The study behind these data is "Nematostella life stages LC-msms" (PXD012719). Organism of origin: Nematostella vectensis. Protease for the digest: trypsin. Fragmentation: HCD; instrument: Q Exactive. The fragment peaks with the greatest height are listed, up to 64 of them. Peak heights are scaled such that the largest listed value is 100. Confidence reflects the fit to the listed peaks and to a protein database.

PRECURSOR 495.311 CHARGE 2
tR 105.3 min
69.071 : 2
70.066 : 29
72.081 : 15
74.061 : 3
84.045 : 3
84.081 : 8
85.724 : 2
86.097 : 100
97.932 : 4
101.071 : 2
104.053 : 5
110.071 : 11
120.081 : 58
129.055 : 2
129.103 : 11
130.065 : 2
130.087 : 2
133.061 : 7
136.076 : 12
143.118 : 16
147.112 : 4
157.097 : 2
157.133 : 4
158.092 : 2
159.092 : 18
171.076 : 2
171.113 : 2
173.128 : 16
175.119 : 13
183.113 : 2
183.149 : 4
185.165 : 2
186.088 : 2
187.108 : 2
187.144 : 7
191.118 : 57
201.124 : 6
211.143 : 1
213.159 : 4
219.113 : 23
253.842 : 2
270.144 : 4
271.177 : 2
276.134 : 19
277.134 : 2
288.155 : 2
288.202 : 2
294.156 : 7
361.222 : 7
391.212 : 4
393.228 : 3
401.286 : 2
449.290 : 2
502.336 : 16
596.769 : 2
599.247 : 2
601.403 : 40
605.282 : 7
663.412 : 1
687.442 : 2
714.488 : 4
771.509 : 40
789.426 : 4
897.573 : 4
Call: AFGIVTLLR (near certain, 99%)
Modified residues: none
Chemical formula: C47H80N12O11
Calculated mass: 988.6070 Da
Explained intensity: 69%
Taxon: Nematostella vectensis
Precursor neutral mass: 988.607 Da
Marked peaks: 175.119 y1, 288.202 y2, 401.286 y3, 502.336 y4, 601.403 y5, 714.488 y6, 771.509 y7, 219.113 b2, 276.134 b3, 158.092 y1-NH3, 271.177 y2-NH3, 191.118 a2, 143.118 int GI-CO, 171.113 int GI, 173.128 int VT-CO, 183.113 int VT-H2O, 185.165 int IV-CO, 201.124 int VT, 213.159 int IV, 72.081 immonium V, 74.061 immonium T, 86.097 immonium L/I, 120.081 immonium F